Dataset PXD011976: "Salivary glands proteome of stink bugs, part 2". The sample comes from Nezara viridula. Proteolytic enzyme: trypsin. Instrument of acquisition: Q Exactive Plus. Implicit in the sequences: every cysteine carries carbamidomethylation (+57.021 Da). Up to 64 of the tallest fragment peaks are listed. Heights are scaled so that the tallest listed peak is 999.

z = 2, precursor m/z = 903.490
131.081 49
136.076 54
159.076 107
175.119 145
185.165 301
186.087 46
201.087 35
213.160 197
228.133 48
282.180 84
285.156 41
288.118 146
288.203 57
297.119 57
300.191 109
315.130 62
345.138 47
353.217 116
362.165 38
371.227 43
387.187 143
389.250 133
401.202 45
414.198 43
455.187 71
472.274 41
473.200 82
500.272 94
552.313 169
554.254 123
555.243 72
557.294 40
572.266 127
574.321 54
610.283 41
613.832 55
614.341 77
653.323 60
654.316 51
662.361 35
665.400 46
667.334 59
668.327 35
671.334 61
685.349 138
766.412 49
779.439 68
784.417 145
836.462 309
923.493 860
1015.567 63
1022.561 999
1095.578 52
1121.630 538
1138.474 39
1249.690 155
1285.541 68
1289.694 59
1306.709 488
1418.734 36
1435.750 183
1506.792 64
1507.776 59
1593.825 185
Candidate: VISAEGQVVSGNIYTIR, 99%
Monoisotopic mass: 1804.9683 Da | Share of listed intensity explained: 83% | Taxon: Nezara viridula | Residues the ladder does not order: V1-I2
Matched peaks:
175.119,y1+
288.203,y2+
389.250,y3+
552.313,y4+
665.400,y5+
779.439,y6+
836.462,y7+
923.493,y8+
1022.561,y9+
1121.630,y10+
1249.690,y11+
1306.709,y12+
1435.750,y13+
1506.792,y14+
1593.825,y15+
213.160,b2+
300.191,b3+
371.227,b4+
500.272,b5+
557.294,b6+
685.349,b7+
784.417,b8+
1289.694,y12-NH3+
1418.734,y13-NH3+
282.180,b3-H2O+
353.217,b4-H2O+
667.334,b7-H2O+
668.327,b7-NH3+
766.412,b8-H2O+
185.165,a2+
472.274,a5+
131.081,int(SA-CO)
159.076,int(SA)
186.087,int(GQ)
201.087,int(AE)
228.133,int(QV)
285.156,int(GQV)
288.118,int(SAE)
297.119,int(EGQ-H2O)
315.130,int(EGQ)
345.138,int(SAEG)
401.202,int(ISAE)
414.198,int(EGQV)
136.076,immonium Y